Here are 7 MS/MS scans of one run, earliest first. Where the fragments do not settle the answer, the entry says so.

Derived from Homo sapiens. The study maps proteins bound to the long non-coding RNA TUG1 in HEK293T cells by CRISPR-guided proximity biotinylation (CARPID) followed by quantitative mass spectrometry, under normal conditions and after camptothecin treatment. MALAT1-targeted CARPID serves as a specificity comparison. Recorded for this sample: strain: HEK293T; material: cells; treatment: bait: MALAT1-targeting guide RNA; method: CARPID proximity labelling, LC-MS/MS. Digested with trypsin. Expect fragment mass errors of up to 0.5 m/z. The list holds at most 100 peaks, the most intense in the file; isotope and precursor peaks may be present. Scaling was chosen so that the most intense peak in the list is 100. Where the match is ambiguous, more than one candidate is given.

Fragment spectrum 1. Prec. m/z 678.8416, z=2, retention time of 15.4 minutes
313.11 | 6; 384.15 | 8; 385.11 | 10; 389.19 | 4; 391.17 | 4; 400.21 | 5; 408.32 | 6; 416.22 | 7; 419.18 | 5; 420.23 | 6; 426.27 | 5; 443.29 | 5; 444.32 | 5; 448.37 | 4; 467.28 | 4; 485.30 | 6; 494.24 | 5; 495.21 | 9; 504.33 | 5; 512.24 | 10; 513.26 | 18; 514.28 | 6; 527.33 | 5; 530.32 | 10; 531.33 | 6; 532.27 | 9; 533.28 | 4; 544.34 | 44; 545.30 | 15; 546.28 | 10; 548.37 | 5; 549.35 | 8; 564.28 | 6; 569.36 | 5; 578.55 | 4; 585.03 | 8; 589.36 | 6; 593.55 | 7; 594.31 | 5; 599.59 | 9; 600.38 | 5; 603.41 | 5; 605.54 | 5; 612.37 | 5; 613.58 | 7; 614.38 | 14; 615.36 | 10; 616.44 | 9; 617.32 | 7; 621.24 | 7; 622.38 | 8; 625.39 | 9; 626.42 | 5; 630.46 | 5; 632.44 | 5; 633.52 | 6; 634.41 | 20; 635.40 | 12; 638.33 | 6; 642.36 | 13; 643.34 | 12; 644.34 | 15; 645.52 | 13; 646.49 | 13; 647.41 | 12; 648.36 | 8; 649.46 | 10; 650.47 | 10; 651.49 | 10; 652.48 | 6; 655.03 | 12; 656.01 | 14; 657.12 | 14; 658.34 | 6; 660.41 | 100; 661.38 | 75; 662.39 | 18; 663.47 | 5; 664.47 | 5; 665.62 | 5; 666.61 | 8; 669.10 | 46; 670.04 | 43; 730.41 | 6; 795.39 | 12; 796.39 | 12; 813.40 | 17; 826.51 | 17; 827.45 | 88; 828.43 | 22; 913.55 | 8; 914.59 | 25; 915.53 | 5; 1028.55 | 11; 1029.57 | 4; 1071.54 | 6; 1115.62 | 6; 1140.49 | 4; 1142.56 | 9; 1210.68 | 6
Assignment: LGASNSPGQ[Deamidated]PNSVK (95%)
Marked peaks: 827.45 y8, 544.34 y5, 914.59 y9, 828.43 y8 isotope, 513.26 b6-NH3, 813.40 b9, 545.30 y5 isotope, 795.39 b9-H2O, 1028.55 y10, 512.24 b6-H2O, 530.32 b6, 622.38 y13 2+, 1115.62 y11, 730.41 y7, 514.28 b6-NH3 isotope, 1210.68 b13, 426.27 b5-NH3, 915.53 y9 isotope, 443.29 b5, 527.33 y5-NH3, 1029.57 y10 isotope

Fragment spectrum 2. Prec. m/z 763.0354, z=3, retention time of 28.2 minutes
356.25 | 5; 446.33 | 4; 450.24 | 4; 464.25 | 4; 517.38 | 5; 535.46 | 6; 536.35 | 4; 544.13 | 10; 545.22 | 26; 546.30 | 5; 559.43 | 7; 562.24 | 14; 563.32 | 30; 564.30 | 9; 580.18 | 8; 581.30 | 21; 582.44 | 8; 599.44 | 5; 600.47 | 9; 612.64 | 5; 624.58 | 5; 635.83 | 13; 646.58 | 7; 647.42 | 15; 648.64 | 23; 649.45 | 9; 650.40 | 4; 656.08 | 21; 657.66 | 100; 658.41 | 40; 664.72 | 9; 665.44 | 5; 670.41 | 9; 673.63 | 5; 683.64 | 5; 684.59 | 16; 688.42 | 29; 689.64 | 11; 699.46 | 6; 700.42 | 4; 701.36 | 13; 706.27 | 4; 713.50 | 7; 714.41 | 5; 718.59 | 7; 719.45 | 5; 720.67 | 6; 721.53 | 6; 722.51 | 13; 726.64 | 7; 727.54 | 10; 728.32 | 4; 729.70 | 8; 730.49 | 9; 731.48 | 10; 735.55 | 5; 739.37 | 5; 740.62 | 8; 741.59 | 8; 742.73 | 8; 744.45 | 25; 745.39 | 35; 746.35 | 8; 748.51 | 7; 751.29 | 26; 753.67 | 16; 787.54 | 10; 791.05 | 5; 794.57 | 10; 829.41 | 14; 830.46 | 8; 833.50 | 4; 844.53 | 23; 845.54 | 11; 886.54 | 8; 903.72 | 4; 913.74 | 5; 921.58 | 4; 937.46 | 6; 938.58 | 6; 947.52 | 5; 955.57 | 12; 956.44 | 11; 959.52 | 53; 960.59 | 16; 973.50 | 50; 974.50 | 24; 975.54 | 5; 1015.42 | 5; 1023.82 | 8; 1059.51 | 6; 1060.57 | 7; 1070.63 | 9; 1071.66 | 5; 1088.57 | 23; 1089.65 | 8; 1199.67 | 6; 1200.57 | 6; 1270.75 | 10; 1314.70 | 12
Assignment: IKNENTEGSPQ[Deamidated]EDGVELEGLK (95%)
Marked peaks: 657.66 y12 2+, 959.52 y9, 973.50 b9, 688.42 y6, 751.29 b14 2+, 545.22 y10 2+, 974.50 b9 isotope, 844.53 y8, 1088.57 y10, 581.30 b5-H2O, 960.59 y9 isotope, 829.41 b7, 722.51 b13 2+, 701.36 y13 2+, 955.57 b9-H2O, 1314.70 y12, 845.54 y8 isotope, 787.54 y7, 794.57 y15 2+, 1070.63 b10, 670.41 y6-H2O, 600.47 b11 2+ or y11-H2O 2+, 664.72 b12 2+, 886.54 b8, 1089.65 y10 isotope, 582.44 b5-H2O isotope, 830.46 b7 isotope, 559.43 y5, 1071.66 b10 isotope, 599.44 b5, 356.25 b3, 921.58 b17 2+, 446.33 y4

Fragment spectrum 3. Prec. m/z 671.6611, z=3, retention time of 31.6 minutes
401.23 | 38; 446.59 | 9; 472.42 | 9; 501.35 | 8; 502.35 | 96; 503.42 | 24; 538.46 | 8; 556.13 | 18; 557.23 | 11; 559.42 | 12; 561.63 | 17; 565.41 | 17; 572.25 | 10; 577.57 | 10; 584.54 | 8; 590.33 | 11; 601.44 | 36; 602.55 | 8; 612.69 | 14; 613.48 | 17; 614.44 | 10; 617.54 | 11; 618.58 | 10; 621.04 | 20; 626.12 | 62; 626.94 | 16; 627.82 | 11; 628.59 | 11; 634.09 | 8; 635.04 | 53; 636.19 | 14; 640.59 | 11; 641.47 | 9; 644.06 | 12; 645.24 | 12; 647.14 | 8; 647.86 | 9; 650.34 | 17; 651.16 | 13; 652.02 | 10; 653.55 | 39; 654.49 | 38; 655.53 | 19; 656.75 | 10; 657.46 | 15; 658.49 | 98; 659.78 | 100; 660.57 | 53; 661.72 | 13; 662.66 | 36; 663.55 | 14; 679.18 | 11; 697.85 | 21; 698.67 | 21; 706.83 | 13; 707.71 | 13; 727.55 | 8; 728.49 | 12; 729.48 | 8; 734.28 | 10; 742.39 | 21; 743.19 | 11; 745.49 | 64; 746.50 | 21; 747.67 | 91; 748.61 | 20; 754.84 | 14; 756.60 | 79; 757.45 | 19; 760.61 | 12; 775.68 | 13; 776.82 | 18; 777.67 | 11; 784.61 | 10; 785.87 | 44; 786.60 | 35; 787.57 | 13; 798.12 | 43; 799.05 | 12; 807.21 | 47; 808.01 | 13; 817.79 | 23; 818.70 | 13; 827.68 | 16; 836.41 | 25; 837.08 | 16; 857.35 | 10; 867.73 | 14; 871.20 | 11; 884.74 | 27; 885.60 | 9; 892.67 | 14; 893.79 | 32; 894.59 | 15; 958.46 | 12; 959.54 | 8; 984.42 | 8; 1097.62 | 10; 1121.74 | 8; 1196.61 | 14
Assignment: GGLNTPLHESDFSGVTPQ[Deamidated]R (95%)
Marked peaks: 658.49 y6, 502.35 y4, 756.60 b15 2+, 745.49 y7, 635.04 b12 2+, 807.21 b16 2+, 785.87 y14 2+, 798.12 b16-H2O 2+, 653.55 b7, 401.23 y3, 601.44 y5, 893.79 y16 2+, 836.41 y15 2+, 503.42 y4 isotope, 746.50 y7 isotope, 561.63 b11 2+, 892.67 y8, 728.49 y7-NH3 or y13-H2O 2+, 584.54 y5-NH3, 727.55 y7-H2O, 602.55 y5 isotope, 1121.74 b11

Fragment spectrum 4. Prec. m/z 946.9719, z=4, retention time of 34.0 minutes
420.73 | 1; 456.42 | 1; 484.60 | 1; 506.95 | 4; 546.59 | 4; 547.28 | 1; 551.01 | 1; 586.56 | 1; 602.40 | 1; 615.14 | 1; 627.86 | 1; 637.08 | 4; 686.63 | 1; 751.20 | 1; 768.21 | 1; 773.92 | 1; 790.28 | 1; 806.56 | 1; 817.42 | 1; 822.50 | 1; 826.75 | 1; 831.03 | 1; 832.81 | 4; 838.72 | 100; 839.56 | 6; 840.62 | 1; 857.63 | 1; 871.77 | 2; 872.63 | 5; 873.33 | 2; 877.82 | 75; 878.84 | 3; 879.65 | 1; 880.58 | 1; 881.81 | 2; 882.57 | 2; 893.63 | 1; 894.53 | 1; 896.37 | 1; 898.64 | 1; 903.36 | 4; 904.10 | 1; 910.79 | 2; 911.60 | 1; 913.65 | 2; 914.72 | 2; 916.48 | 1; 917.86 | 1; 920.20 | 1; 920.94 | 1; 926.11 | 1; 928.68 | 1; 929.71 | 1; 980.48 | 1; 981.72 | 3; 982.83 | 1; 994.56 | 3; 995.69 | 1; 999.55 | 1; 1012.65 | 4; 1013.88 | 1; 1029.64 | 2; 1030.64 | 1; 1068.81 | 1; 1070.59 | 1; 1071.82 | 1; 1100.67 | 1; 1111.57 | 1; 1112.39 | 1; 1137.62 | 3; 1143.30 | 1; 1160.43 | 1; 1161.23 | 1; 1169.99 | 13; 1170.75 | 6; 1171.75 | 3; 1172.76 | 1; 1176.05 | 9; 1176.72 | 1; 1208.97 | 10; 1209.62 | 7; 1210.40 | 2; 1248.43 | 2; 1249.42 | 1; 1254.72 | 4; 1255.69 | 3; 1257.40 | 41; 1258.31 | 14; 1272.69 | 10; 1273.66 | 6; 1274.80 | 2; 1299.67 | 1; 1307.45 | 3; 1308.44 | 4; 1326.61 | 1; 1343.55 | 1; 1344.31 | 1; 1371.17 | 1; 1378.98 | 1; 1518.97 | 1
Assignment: IFPPETSASVAATPPPSTASAPAAVNSSASADKPLSN[Deamidated]M[Oxidation]K (45%); IFPPETSASVAATPPPSTASAPAAVN[Deamidated]SSASADKPLSNM[Oxidation]K (30%)
The fragments leave the site open.
Marked peaks (top candidate): 838.72 y26 3+, 1257.40 y26 2+, 1169.99 y37-H2O 3+ or y37-NH3 3+, 1272.69 b13, 1208.97 y25 2+, 1176.05 y37 3+, 1273.66 b13 isotope, 1254.72 b13-H2O, 1255.69 b13-H2O isotope

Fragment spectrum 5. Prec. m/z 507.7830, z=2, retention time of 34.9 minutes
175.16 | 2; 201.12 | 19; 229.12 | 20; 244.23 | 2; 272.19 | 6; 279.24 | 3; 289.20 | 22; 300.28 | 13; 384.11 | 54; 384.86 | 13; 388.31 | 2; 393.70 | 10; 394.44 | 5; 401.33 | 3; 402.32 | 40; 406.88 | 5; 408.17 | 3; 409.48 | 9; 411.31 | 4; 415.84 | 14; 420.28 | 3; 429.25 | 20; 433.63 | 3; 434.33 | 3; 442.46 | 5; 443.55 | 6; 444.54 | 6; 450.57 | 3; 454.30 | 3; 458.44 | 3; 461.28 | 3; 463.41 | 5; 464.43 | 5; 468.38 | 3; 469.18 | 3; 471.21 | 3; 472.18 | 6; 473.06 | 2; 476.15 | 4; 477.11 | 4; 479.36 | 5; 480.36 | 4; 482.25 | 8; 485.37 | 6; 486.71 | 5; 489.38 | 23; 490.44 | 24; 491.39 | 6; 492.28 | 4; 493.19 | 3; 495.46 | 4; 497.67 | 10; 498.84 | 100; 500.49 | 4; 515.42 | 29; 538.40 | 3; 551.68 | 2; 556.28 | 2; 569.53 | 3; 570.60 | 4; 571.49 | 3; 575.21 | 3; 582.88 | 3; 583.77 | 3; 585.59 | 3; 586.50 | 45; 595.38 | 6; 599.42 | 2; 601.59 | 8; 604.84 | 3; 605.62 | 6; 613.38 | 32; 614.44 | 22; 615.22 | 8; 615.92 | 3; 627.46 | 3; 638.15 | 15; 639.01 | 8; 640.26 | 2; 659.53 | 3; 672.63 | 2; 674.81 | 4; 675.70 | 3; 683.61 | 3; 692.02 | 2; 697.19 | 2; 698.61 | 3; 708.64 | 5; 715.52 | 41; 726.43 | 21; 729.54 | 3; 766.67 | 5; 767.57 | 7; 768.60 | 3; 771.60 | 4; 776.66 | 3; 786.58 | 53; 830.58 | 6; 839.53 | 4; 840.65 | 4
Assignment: DLAQ[Deamidated]ALINR (99%)
Marked peaks: 498.84 precursor-H2O 2+, 786.58 y7, 586.50 y5, 715.52 y6, 402.32 y3, 613.38 b6, 515.42 y4, 289.20 y2, 726.43 b7, 429.25 b4, 229.12 b2, 201.12 a2, 300.28 b3, 393.70 y7 2+, 482.25 b5-H2O, 595.38 b6-H2O, 175.16 y1

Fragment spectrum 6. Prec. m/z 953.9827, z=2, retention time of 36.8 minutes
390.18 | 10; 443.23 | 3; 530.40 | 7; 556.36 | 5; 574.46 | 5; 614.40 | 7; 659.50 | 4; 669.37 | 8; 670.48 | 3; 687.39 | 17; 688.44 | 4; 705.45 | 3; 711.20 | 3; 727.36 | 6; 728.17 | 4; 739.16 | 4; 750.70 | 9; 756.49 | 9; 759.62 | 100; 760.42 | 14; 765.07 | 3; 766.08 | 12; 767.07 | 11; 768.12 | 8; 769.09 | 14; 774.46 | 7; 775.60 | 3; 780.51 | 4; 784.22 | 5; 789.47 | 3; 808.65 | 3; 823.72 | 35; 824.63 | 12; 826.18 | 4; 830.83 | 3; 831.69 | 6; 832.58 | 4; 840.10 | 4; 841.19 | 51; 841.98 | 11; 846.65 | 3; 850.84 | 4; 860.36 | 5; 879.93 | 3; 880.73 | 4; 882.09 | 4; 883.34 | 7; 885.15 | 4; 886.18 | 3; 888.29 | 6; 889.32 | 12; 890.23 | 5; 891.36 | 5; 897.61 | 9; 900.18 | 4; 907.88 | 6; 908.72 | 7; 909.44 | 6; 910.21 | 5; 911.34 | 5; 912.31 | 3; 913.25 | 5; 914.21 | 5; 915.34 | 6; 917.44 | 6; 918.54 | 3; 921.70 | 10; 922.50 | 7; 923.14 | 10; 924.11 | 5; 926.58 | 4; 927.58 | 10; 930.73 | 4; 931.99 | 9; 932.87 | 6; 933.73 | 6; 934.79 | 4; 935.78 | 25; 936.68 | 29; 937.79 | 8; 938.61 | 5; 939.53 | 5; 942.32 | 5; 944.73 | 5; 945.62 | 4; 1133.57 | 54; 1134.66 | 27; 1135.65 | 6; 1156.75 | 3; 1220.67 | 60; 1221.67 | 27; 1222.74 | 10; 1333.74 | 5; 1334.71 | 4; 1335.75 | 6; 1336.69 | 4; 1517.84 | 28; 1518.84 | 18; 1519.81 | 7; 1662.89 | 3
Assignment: ILM[Dioxidation]PSLSPTM[Oxidation]EEGNIVK (90%)
Marked peaks: 759.62 y14 2+, 1220.67 y11, 1133.57 y10, 841.19 y15 2+, 1517.84 y14, 1221.67 y11 isotope, 1134.66 y10 isotope, 1518.84 y14 isotope, 687.39 b6, 390.18 b3, 897.61 y16 2+, 756.49 b7-H2O, 669.37 b6-H2O, 774.46 b7, 530.40 y5, 917.44 y8-H2O, 1333.74 y12, 556.36 b5-H2O, 574.46 b5, 688.44 b6 isotope, 1334.71 y12 isotope, 1662.89 y15-H2O, 670.48 b6-H2O isotope, 775.60 b7 isotope

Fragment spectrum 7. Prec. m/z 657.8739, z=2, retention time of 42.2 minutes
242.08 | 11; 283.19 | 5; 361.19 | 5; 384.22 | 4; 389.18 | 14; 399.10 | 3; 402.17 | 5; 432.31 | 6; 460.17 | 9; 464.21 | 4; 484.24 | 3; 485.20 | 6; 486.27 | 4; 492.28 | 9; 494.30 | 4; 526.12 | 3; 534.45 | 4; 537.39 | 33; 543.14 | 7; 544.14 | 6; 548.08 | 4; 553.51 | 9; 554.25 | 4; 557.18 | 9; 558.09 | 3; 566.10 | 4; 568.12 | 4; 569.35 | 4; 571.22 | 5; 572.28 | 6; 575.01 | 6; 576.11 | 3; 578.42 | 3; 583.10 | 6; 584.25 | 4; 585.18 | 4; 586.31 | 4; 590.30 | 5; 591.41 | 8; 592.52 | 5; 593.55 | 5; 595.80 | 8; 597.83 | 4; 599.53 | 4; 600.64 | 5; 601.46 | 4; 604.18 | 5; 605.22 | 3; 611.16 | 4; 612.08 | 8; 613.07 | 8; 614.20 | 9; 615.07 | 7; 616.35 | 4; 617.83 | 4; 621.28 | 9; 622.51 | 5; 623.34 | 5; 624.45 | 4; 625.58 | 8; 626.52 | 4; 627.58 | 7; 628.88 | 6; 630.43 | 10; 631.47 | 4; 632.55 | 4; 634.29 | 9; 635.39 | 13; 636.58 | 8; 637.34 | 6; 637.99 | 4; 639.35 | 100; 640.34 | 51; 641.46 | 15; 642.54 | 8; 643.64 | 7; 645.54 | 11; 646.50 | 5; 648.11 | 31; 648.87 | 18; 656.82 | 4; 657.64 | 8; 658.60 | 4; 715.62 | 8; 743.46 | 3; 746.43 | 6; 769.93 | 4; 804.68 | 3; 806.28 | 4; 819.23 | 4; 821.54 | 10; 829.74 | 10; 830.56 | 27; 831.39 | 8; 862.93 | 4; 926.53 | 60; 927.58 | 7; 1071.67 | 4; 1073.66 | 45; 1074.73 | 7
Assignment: IQFPSGLSGLAPK (99%)
Marked peaks: 926.53 y10, 1073.66 y11, 537.39 y11 2+, 830.56 b8, 389.18 b3, 242.08 b2, 630.43 b6, 829.74 y9, 831.39 b8 isotope, 1074.73 y11 isotope, 927.58 y10 isotope, 361.19 a3, 631.47 b6 isotope, 1071.67 b11, 743.46 b7